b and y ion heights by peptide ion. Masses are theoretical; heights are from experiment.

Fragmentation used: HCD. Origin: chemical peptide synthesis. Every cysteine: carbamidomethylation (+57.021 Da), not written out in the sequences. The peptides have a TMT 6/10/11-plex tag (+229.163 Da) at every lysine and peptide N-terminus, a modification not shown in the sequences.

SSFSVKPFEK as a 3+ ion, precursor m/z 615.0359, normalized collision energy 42
317.202 [0.330] (b1)
375.223 [0.020] (y4²⁺)
376.276 [0.550] (y1)
404.234 [0.300] (b2)
505.318 [0.230] (y2)
547.834 [0.380] (b6²⁺)
551.303 [0.200] (b3)
553.852 [0.130] (y5²⁺)
596.361 [0.010] (b7²⁺)
603.387 [0.040] (y6²⁺)
638.335 [0.440] (b4)
646.903 [0.070] (y7²⁺)
652.387 [0.130] (y3)
669.895 [0.040] (b8²⁺)
720.437 [0.100] (y8²⁺)
734.416 [0.050] (b9²⁺)
737.403 [0.230] (b5)
749.440 [1.000] (y4)
763.953 [0.050] (y9²⁺)
1094.661 [0.030] (b6)
1106.697 [0.040] (y5)

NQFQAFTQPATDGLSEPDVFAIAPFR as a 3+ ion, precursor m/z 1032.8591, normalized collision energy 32
175.119 [0.150] (y1)
344.213 [0.060] (b1)
419.240 [0.380] (y3)
472.272 [0.170] (b2)
490.277 [0.550] (y4)
603.361 [0.090] (y5)
619.340 [0.180] (b3)
674.398 [0.150] (y6)
747.399 [0.390] (b4)
817.415 [0.040] (y15²⁺)
818.436 [0.610] (b5)
821.467 [0.150] (y7)
920.535 [0.160] (y8)
951.983 [0.070] (y18²⁺)
965.504 [0.410] (b6)
1066.552 [0.310] (b7)
1132.615 [1.000] (y10)
1194.610 [0.850] (b8)
1261.658 [0.160] (y11)
1348.690 [0.390] (y12)
1518.795 [0.070] (y14)
1902.960 [0.050] (y18)

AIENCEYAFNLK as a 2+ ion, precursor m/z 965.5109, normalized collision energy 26
301.207 [0.700] (b1)
376.276 [1.000] (y1)
414.291 [0.720] (b2)
489.360 [0.410] (y2)
543.334 [0.780] (b3)
603.403 [0.580] (y3)
657.377 [0.340] (b4)
750.471 [0.590] (y4)
815.411 [0.040] (y11²⁺)
817.408 [0.240] (b5)
821.508 [0.440] (y5)
946.450 [0.630] (b6)
984.572 [0.580] (y6)
1109.513 [0.460] (b7)
1113.614 [0.240] (y7)
1180.551 [0.550] (b8)
1273.645 [0.240] (y8)
1327.619 [0.370] (b9)
1387.688 [0.610] (y9)
1441.662 [0.370] (b10)
1516.730 [0.600] (y10)
1554.746 [0.410] (b11)
1629.814 [0.370] (y11)